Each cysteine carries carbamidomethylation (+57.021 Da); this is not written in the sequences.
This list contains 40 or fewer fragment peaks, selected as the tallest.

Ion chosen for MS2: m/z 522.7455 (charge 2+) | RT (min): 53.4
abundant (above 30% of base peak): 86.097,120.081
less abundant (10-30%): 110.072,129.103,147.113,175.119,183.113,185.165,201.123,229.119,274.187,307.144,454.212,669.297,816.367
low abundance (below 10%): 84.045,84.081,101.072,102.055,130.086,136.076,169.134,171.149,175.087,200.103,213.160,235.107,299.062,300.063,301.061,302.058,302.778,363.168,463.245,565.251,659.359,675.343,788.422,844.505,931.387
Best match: LDFSQFCK
Confidence in the match: secure, 99%
Lower-ranked matches: none
Modifications: only the fixed ones
Monoisotopic mass: 1043.4746 Da
Error: +1.8 ppm
Bonds covered: 6 of 7
Species: Drosophila melanogaster
Labelled peaks:
84.045	Q-NH3 immonium
84.081	K-NH3 immonium
86.097	L/I immonium
101.072	Q immonium
120.081	F immonium
129.103	y1-H2O
130.086	y1-NH3
147.113	y1
201.123	a2
229.119	b2
235.107	internal FS
307.144	y2
363.168	internal FSQ
454.212	y3
565.251	y4-NH3
669.297	y5
816.367	y6
931.387	y7

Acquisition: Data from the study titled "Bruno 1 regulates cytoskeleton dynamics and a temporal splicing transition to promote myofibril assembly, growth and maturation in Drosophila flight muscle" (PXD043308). The sample derives from Drosophila melanogaster. Digestion enzyme: trypsin. Spectra were recorded on Q Exactive HF using HCD fragmentation.